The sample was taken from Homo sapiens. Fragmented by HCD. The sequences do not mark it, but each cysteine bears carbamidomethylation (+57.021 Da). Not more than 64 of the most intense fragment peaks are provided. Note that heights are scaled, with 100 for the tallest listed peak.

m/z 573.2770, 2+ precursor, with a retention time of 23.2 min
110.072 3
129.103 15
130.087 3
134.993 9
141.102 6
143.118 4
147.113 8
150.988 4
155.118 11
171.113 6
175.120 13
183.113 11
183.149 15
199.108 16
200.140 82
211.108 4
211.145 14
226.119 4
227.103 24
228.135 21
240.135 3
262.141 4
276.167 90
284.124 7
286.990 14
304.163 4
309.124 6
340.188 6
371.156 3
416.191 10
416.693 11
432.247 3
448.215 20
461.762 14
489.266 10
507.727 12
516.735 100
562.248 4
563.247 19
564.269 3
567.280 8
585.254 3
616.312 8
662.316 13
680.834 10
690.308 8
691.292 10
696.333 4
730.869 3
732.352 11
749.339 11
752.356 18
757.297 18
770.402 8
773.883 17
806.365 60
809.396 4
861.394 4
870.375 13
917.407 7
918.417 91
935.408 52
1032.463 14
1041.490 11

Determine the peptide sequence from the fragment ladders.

Precursor at m/z 573.2770 and 2+, hence neutral mass 1144.539 Da.

y ions in order from the C-terminus, measured from water plus a proton (19.018):
y1 175.120: +156.102 = R
y2 276.167: +101.047 = T
y4 448.215: +172.048 = a gap that fits D + G (order open)
y5 563.247: +115.032 = D
y6 662.316: +99.069 = V
y7 749.339: +87.023 = S
y8 806.365: +57.026 = G
y9 935.408: +129.043 = E
y10 1032.463: +97.055 = P
Gap between the last y ion and the whole peptide (MH+): 113.08 = L/I

b ladder, read from the N-terminal end, beginning with a proton (1.007):
b2 211.145: +210.138 = a gap that fits L/I + P (order open)
b3 340.188: +129.043 = E

Sequence with mass gaps: LPEGSVD{172.048}TR. Read L as L or I.

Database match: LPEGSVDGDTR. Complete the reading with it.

172.048: GD, 172.048 by calculation
Calculated mass 1144.536 Da; observed 1144.539 Da.

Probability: 99%
Annotated peaks: y10 2+ (516.735) | y2 (276.167) | y8 (806.365) | y9 (935.408) | internal PE (227.103) | y4 (448.215) | y5 (563.247) | internal PE-CO (199.108) | a2 (183.149) | b2 (211.145) | y10 (1032.463) | y6 (662.316) | y1 (175.120) | y10-H2O 2+ (507.727) | y7 (749.339) | internal PEG (284.124) | y9-H2O (917.407) | b3 (340.188) | internal PEGSVD (585.254) | internal PEGS (371.156) | precursor-H2O 2+ (564.269)